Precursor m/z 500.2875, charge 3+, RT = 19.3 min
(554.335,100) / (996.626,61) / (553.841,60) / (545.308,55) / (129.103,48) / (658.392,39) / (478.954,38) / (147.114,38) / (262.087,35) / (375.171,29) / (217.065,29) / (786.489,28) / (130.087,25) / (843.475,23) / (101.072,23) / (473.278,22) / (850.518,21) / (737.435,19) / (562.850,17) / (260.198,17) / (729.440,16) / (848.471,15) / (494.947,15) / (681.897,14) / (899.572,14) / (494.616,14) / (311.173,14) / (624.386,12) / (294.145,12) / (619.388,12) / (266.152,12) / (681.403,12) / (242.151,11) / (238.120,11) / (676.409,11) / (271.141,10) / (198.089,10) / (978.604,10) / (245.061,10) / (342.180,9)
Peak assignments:
147.114 → y1 +K
260.198 → y2 +I
786.489 → y7
899.572 → y8 +L
996.626 → y9 +P
562.850 → y10++ +Q
619.388 → y11++ +I
676.409 → y12++ +N
262.087 → b2 +M(ox)N
375.171 → b3 +I
129.103 → y1-H2O
130.087 → y1-NH3
553.841 → y10-H2O++
554.335 → y10-NH3++
198.089 → b2-CH4SO
245.061 → b2-NH3
311.173 → b3-CH4SO
478.954 → precursor-CH4SO+++
494.616 → precursor-NH3+++
242.151 → IQ internal
101.072 → imm Q
494.947 → precursor-NH3+++ M+1
Rank 1: M(ox)NIQPLGDRVVIK (prob. 99%)
Modifications: oxidation on M1 | Monoisotopic mass: 1497.8337 Da | Error: +4.6 ppm | Share of listed intensity explained: 65% | Bond coverage: 8 of 12 | Protein match: Co-chaperonin GroES (groES, A0A8S0XB40) | Organism: Acididesulfobacillus acetoxydans | Stretches of unproven order: G7-V11
Probably co-isolated: GVNALAEAVR/2 at m/z 500.28, with b3 271.141, b4 342.180, y5 545.308, y6 658.392, y8 843.475

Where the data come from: The analysed material came from Acididesulfobacillus acetoxydans. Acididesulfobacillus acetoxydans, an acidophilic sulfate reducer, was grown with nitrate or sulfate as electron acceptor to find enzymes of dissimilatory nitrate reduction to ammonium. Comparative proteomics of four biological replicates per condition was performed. Recorded for this sample: strain: DSM 29876; material: cells; medium: anoxic basal medium with glycerol and yeast extract; time: mid-exponential phase; treatment: sulfate as electron acceptor (20 mM sulfate). Enzyme: trypsin. Recorded with HCD fragmentation (instrument: Orbitrap Exploris 480).